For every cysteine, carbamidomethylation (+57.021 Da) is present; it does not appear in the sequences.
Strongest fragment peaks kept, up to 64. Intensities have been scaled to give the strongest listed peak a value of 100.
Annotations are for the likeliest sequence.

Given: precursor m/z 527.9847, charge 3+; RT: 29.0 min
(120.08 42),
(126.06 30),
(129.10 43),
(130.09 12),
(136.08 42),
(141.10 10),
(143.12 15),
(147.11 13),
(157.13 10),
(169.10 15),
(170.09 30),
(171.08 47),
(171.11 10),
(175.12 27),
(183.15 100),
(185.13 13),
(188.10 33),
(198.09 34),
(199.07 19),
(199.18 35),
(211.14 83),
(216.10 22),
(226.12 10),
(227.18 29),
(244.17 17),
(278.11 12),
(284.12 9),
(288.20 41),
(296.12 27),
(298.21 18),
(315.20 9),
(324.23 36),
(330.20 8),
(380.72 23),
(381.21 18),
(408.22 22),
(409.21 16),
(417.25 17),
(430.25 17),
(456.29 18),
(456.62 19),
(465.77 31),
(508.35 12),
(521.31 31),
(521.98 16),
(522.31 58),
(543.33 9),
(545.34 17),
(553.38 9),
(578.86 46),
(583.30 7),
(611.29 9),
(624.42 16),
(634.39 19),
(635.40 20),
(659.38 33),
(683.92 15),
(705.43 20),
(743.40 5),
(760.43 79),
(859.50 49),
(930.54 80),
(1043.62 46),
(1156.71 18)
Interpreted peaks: internal AV-CO 143.12, internal IA-CO 157.13, internal AV 171.11, y1 175.12, internal PI-CO 183.15, internal IA 185.13, a2 188.10, b2-H2O 198.09, b2-NH3 199.07, internal II-CO 199.18, internal PI 211.14, b2 216.10, internal II 227.18, y2 288.20, b3-NH3 296.12, internal IIA 298.21, internal PII 324.23, y5++ 330.20, y6++ 380.72, b4-H2O 408.22, b4-NH3 409.21, y3 417.25, y7++ 430.25, y12+++ 456.29, y12+++ 13C 456.62, y8++ 465.77, internal PIIIA 508.35, b5-H2O 521.31, parent-H2O+++ 521.98, y9++ 522.31, y4 545.34, y10++ 578.86, b6-H2O 634.39, y11++ 635.40, y5 659.38, y12++ 683.92, b7-H2O 705.43, y6-NH3 743.40, y6 760.43, y7 859.50, y8 930.54, y9 1043.62, y10 1156.71
Best match: QSPIIIAVTNKELR
Probability: 0.99
Monoisotopic mass: 1580.9250 Da; Error: +4.6 ppm; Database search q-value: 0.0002; Neutral mass: 1580.932 Da

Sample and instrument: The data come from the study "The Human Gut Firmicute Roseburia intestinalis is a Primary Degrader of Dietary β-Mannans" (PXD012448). organism=Roseburia intestinalis L1-82. Conditions of this sample: strain: L1-82; genome: PRJNA30005; medium: YCFA with 0.5% acetylated galactoglucomannan; time: mid-exponential phase. Proteins were cut into peptides with trypsin. Data were collected with HCD fragmentation on Q Exactive.